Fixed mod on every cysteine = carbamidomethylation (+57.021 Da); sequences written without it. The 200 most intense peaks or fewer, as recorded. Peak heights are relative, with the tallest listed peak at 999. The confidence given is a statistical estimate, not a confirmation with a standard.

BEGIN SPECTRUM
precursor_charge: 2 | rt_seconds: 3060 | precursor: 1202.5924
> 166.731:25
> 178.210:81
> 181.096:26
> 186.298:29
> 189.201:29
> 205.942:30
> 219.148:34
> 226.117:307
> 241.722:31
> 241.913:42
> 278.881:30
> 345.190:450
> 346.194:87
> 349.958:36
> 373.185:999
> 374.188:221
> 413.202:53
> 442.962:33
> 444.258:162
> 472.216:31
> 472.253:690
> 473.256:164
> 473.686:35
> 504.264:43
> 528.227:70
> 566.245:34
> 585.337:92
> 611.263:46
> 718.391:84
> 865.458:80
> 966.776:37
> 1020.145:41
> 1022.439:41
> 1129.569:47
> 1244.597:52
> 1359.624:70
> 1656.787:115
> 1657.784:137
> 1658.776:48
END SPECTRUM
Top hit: [Delta:H(2)C(2)]-AGAFVLYPTVDDTYFTLDELK
Posterior probability: 90%
Runners-up: none
Mods: an acetaldehyde adduct on the N-terminus | Share of listed intensity explained: 85% | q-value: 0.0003 | Species: Flavobacterium johnsoniae | Precursor neutral mass: 2403.170 Da
Peak identities: 504.264: y_4 | 718.391: y_6 +TL | 865.458: y_7 +F | 1129.569: y_9 +TY | 1244.597: y_10 +D | 1359.624: y_11 +D | 1656.787: y_14 +PTV | 226.117: b_3 +[Delta:H(2)C(2)]-AGA | 373.185: b_4 +F | 472.253: b_5 +V | 585.337: b_6 +L | 345.190: a_4 | 444.258: a_5 | 413.202: PTVD internal | 528.227: PTVDD internal | 346.194: a_4 isotope | 374.188: b_4 isotope | 473.256: b_5 isotope | 1657.784: y_14 isotope | 1658.776: y_14 2nd isotope

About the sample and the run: Sample origin: Flavobacterium johnsoniae UW101. Sample details: strain: UW101; material: soluble fraction; extract: SDS-PAGE gel bands, trypsin digest. Protease used: trypsin. Recorded on Orbitrap Fusion Lumos.